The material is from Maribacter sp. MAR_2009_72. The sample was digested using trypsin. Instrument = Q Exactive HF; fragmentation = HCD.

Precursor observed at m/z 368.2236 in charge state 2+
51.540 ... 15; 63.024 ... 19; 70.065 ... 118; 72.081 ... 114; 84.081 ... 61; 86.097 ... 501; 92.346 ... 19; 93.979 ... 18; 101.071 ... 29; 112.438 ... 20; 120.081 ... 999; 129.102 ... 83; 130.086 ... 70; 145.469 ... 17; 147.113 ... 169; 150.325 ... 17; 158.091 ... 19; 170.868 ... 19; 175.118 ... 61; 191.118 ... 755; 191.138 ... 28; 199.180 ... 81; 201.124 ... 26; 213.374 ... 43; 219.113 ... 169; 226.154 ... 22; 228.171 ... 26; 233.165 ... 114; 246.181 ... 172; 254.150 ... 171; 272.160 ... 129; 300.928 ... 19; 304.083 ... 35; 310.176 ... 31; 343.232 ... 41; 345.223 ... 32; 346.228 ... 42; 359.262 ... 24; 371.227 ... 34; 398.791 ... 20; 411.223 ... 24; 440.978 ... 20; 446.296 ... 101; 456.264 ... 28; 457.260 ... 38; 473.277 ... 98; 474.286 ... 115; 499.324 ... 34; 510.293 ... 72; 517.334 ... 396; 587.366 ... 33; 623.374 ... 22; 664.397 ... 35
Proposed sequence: AFASIVK
Assignment confidence: secure, 99%
Calculated mass: 734.4327 Da; Share of listed intensity explained: 75%; Bond coverage: 6 of 6; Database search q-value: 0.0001; Measured neutral mass: 734.433 Da
Explained peaks:
immonium V	72.081
immonium K-NH3	84.081
immonium L/I	86.097
immonium F	120.081
y1-H2O	129.102
y1-NH3	130.086
y1	147.113
a2	191.118
internal SI	201.124
b2	219.113
y2-H2O	228.171
y2	246.181
internal ASI-H2O	254.150
internal ASI	272.160
y3	359.262
internal ASIV	371.227
y4	446.296
y5-H2O	499.324
y5	517.334
y6	664.397